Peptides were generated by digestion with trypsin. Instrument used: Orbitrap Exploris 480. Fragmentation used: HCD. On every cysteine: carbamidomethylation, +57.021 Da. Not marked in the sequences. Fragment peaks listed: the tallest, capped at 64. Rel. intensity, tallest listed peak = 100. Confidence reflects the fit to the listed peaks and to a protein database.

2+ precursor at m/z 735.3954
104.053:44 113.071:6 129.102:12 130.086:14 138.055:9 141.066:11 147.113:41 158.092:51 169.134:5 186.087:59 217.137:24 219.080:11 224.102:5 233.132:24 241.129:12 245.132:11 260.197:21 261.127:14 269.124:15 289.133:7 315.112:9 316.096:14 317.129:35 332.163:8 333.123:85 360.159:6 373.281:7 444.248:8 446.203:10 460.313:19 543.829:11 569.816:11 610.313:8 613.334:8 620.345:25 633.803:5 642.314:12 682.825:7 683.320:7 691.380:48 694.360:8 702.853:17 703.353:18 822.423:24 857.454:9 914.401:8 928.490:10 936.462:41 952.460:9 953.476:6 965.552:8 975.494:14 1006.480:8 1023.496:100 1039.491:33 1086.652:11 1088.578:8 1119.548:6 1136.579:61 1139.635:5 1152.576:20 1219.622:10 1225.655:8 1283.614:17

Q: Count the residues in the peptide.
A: Its length is 13 residues.

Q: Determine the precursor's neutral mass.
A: 1468.776 Da, i.e. (m/z − 1.00728) × 2.

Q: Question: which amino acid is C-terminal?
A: Lysine, written K.

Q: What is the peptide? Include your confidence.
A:
  MISPLAYIHPEAK: 99%

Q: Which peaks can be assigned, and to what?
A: 147.113 is y1, 444.248 is y4, 857.454 is y7, 928.490 is y8, 569.816 is y10^2, 1225.655 is y11, 245.132 is b2, 332.163 is b3, 613.334 is b6, 129.102 is y1-H2O, 130.086 is y1-NH3, 217.137 is a2, 104.053 is M immonium
Probable co-eluting peptide: NAM[Oxidation]LSNMACSLIK [z=2] - 186.087 is b2, 260.197 is y2, 333.123 is b3, 373.281 is y3, 460.313 is y4, 620.345 is y5, 691.380 is y6, 822.423 is y7, 936.462 is y8, 1023.496 is y9, 1136.579 is y10, 1283.614 is y11